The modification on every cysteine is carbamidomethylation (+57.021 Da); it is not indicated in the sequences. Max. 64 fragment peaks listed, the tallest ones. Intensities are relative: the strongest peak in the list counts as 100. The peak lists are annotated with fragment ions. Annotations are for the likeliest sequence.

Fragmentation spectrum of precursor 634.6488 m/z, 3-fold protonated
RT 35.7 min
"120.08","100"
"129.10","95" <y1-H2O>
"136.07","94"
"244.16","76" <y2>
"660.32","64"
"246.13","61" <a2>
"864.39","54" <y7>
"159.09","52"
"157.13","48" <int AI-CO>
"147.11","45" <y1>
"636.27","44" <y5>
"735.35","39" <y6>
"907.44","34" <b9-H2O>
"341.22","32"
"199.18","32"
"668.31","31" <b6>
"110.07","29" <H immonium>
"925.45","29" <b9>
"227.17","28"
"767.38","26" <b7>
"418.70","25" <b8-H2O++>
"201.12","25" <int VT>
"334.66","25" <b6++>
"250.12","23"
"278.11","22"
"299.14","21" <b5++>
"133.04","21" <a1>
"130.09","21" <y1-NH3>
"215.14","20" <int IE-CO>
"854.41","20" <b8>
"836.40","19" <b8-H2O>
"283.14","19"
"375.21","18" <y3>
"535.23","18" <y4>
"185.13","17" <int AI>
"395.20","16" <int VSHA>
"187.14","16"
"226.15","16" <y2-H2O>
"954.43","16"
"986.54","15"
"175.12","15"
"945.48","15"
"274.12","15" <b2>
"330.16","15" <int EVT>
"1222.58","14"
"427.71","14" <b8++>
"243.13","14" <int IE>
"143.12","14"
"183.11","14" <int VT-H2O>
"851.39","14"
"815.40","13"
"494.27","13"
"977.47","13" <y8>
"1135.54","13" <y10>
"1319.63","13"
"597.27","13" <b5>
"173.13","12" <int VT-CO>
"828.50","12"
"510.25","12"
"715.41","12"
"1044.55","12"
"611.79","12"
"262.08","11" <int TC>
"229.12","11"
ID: CIVSHAVSAIEVTCMPK (0.99)
Modified residues: only the fixed ones
Calculated monoisotopic mass: 1900.9209 Da
Error: +1.9 ppm
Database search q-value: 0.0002

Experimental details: Sample details: organism: human gut metagenome; material: feces (ex vivo cultured gut microbiota). Proteins were cut into peptides with trypsin. Fragmentation: HCD; instrument: Orbitrap Exploris 480.